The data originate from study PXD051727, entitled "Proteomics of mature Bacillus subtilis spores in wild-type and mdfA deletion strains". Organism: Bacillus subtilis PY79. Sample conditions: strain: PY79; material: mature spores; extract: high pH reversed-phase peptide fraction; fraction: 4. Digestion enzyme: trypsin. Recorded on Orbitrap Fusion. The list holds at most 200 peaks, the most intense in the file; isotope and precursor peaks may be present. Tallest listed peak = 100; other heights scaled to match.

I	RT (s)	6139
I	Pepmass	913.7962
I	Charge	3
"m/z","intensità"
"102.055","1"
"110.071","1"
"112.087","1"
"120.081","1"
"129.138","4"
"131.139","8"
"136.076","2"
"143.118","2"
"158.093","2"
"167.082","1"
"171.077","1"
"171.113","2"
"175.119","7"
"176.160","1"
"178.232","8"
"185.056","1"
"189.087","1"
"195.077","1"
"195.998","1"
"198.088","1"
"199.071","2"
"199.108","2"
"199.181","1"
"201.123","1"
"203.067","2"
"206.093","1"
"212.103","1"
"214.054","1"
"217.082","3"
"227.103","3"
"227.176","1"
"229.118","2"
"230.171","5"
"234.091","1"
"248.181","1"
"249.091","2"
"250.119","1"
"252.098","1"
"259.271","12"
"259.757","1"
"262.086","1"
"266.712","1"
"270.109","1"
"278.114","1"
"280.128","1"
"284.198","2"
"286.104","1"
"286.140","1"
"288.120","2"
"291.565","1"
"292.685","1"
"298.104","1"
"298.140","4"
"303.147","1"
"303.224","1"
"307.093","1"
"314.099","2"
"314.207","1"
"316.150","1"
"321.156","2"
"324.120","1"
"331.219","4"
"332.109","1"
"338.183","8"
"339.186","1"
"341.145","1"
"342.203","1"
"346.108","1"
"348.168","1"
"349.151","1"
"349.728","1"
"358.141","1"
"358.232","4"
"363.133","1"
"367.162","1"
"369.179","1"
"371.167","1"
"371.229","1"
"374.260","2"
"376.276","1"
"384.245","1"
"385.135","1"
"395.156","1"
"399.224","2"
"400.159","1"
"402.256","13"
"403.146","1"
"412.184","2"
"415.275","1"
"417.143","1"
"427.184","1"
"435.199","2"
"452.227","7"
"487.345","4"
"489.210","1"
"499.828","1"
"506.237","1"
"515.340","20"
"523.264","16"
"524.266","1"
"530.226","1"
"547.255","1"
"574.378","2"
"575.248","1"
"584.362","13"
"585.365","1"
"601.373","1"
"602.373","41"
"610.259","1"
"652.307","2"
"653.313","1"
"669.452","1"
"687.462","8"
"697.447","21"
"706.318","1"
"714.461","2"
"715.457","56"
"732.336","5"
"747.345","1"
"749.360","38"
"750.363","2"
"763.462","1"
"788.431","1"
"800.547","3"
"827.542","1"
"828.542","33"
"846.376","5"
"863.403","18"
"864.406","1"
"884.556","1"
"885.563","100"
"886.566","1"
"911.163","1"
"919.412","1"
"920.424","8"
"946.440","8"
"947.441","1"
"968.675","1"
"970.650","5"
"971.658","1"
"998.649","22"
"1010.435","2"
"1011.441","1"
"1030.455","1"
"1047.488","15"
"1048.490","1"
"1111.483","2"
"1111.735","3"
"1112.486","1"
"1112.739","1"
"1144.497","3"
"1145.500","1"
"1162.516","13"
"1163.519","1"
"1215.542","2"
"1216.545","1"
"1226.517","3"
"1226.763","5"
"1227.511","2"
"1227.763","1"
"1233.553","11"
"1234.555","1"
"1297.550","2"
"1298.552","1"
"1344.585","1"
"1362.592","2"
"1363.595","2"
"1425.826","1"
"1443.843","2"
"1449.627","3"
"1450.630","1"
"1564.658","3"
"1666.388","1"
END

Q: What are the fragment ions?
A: 102.055 = immonium E, 112.087 = immonium R-NH3, 129.138 = reporter ion, 131.139 = reporter ion, 136.076 = immonium Y, 143.118 = internal-LG-CO, 158.093 = y1-NH3, 171.113 = internal-LG, 175.119 = y1, 185.056 = internal-DS-H2O, 189.087 = internal-SE-CO, 199.071 = internal-SE-H2O, 199.108 = internal-PE-CO, 199.181 = internal-LL-CO, 201.123 = internal-IS, 203.067 = internal-DS, 212.103 = internal-NP, 217.082 = internal-SE, 227.103 = internal-PE, 227.176 = internal-LL, 229.118 = internal-LD, 230.171 = whole tag, 234.091 = internal-M[Oxidation]N-CO, 249.091 = internal-TM[Oxidation], 250.119 = internal-NY-CO, 262.086 = internal-M[Oxidation]N, 270.109 = internal-SEA-H2O, 278.114 = internal-NY, 280.128 = internal-PEA-H2O, 284.198 = internal-LLG, 288.120 = internal-SEA, 298.140 = internal-PEA, 303.224 = a1, 314.099 = internal-DSE-H2O, 314.207 = internal-ISL, 316.150 = internal-LDS, 321.156 = y2-NH3, 331.219 = b1, 332.109 = internal-DSE, 338.183 = y2, 339.186 = y2 M+1, 341.145 = internal-NPE, 342.203 = internal-LLD, 349.151 = internal-ANY, 363.133 = internal-TM[Oxidation]N, 371.229 = internal-SLLG, 374.260 = a2, 384.245 = b2-H2O, 399.224 = internal-GLLD, 402.256 = b2, 403.146 = internal-DSEA, 412.184 = internal-NPEA, 435.199 = y3-NH3, 452.227 = y3, 487.345 = a3, 506.237 = y4-NH3, 515.340 = b3, 523.264 = y4, 524.266 = y4 M+1, 574.378 = a4, 575.248 = internal-PEANY, 584.362 = b4-H2O, 585.365 = b4-H2O M+1, 602.373 = b4, 652.307 = y5, 653.313 = y5 M+1, 687.462 = a5, 697.447 = b5-H2O, 715.457 = b5, 732.336 = y6-NH3, 749.360 = y6, 750.363 = y6 M+1, 800.547 = a6, 828.542 = b6, 846.376 = y7-NH3, 863.403 = y7, 864.406 = y7 M+1, 885.563 = b7, 886.566 = b7 M+1, 946.440 = y8-CH4SO, 947.441 = y8-CH4SO M+1, 970.650 = a8, 971.658 = a8 M+1, 998.649 = b8, 1010.435 = y8, 1011.441 = y8 M+1, 1047.488 = y9-CH4SO, 1048.490 = y9-CH4SO M+1, 1111.483 = y9, 1111.735 = b9, 1112.486 = y9 M+1, 1112.739 = b9 M+1, 1162.516 = y10-CH4SO, 1163.519 = y10-CH4SO M+1, 1226.517 = y10, 1226.763 = b10, 1227.511 = y10 M+1, 1227.763 = b10 M+1, 1233.553 = y11-CH4SO, 1234.555 = y11-CH4SO M+1, 1297.550 = y11, 1298.552 = y11 M+1, 1362.592 = y12-CH4SO, 1363.595 = y12-CH4SO M+1, 1449.627 = y13-CH4SO, 1450.630 = y13-CH4SO M+1, 1564.658 = y14-CH4SO

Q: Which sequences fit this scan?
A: [TMT6plex]-TAISLLGLLDSEADTM[Oxidation]NPEANYR (secure, 99%)

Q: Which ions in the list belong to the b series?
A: b1, b2, b3, b4, b5, b6, b7, b8, b9 and b10.

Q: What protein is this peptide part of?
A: Citrate synthase 2 (citZ, P39120), residues 96 to 118.

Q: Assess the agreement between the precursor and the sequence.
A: Error +1.2 ppm vs. calculated m/z 913.7951.